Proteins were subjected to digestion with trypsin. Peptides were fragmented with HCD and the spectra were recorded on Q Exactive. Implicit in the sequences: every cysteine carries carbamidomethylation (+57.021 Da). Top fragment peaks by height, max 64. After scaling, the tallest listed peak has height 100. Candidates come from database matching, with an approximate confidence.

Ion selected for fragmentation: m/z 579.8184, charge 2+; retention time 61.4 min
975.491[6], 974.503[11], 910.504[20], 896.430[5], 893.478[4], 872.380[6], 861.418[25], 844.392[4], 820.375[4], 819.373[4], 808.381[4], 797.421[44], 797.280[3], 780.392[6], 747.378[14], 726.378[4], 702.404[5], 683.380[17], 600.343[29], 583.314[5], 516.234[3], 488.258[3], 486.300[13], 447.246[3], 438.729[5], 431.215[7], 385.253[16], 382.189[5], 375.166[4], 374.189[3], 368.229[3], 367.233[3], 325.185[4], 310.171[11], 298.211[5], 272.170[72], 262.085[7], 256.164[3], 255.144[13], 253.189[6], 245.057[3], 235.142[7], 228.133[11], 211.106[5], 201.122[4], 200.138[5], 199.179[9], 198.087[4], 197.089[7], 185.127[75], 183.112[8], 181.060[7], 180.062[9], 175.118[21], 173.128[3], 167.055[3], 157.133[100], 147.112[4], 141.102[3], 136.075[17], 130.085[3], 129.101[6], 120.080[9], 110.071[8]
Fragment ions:
| m/z | ion |
|---|---|
| 157.133 | a2 |
| 175.118 | y1 |
| 185.127 | b2 |
| 200.138 | int. LN-CO |
| 228.133 | int. LN |
| 255.144 | y2-NH3 |
| 262.085 | int. NM(+15.99) |
| 272.170 | y2 |
| 298.211 | b3 |
| 368.229 | y3-NH3 |
| 374.189 | y6++ |
| 375.166 | int. LNM(+15.99) |
| 385.253 | y3 |
| 431.215 | y7++ |
| 486.300 | y4 |
| 583.314 | y5-NH3 |
| 600.343 | y5 |
| 683.380 | y6-CH4SO |
| 747.378 | y6 |
| 797.421 | y7-CH4SO |
| 844.392 | y7-NH3 |
| 861.418 | y7 |
| 910.504 | y8-CH4SO |
| 974.503 | y8 |
Proposed sequence: ALLNM(+15.99)NTLPR (99%)
Monoisotopic mass: 1157.6227 Da | Error: -0.4 ppm | Bonds covered: 8 of 9 | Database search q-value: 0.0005 | Precursor neutral mass: 1157.622 Da